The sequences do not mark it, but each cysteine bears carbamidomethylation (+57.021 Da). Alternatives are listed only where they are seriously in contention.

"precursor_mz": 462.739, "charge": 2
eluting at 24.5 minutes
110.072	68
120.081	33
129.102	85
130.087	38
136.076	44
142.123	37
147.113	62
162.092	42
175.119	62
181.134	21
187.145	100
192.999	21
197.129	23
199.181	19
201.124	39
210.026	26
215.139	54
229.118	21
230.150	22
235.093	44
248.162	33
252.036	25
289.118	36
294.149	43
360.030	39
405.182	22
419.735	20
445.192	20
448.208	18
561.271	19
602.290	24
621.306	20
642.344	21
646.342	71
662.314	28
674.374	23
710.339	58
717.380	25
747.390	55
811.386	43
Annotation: a2 187.145; y1-H2O 129.102; y6-CH4SO 646.342; y1 147.113; y6 710.339; y7-CH4SO 747.390; b2 215.139; y2 294.149; y7 811.386; y1-NH3 130.087; b2-H2O 197.129; y2-CH4SO 230.150; y3-H2O 405.182
Peptide: ITSTVEM[Oxidation]K
Conf.: 99%
Modified residues: oxidation on M7 | Formula: C38H69N9O15S | Intensity explained: 45% | Backbone bonds with an ion: 4 of 7 | From protein: Integrin beta (100313947, D1MBK3) | Residues: 405-412 | Measured neutral mass: 923.463 Da

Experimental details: Source organism: Bombyx mori. The peptides come from proteins digested with trypsin. Instrument: Orbitrap Exploris 480; fragmentation: HCD.